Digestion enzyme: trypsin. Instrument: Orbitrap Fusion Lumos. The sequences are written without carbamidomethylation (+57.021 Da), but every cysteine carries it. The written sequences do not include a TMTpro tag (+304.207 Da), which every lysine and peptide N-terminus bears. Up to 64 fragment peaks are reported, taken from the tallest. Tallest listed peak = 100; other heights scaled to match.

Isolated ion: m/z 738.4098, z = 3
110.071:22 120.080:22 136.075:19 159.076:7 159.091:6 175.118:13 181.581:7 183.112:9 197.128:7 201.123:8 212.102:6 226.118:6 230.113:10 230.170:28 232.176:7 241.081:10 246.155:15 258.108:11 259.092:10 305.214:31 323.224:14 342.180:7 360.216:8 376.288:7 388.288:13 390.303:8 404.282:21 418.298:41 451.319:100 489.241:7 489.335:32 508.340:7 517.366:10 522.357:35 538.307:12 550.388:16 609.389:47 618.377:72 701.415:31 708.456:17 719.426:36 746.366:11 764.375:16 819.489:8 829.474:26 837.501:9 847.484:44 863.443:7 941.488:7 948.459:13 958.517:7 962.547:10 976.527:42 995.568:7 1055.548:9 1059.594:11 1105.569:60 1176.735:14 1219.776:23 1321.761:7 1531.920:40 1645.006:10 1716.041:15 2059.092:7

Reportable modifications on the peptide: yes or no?
Negative.

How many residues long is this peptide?
The peptide is 15 residues long.

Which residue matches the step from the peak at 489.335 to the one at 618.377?
A gap of 129.042 fits glutamate (E), residue mass 129.043.

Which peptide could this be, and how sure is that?
LAETQEEISAEVSAK (high, 99%)

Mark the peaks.
451.32 = y1 | 522.36 = y2 | 609.39 = y3 | 708.46 = y4 | 837.50 = y5 | 995.57 = y7 | 418.30 = b1 | 489.34 = b2 | 618.38 = b3 | 719.43 = b4 | 847.48 = b5 | 976.53 = b6 | 1105.57 = b7 | 819.49 = y5-H2O | 701.42 = b4-H2O | 829.47 = b5-H2O | 958.52 = b6-H2O | 390.30 = a1 | 159.08 = internal SA | 183.11 = internal IS-H2O | 201.12 = internal IS | 212.10 = internal TQ-H2O | 230.11 = internal TQ | 241.08 = internal EE-H2O | 258.11 = internal QE | 259.09 = internal EE | 305.21 = whole tag

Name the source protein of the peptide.
Putative RNA-binding protein Luc7-like 1 (Luc7l, Q9CYI4), residues 108 to 122.

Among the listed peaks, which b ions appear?
b1, b2, b3, b4, b5, b6 and b7.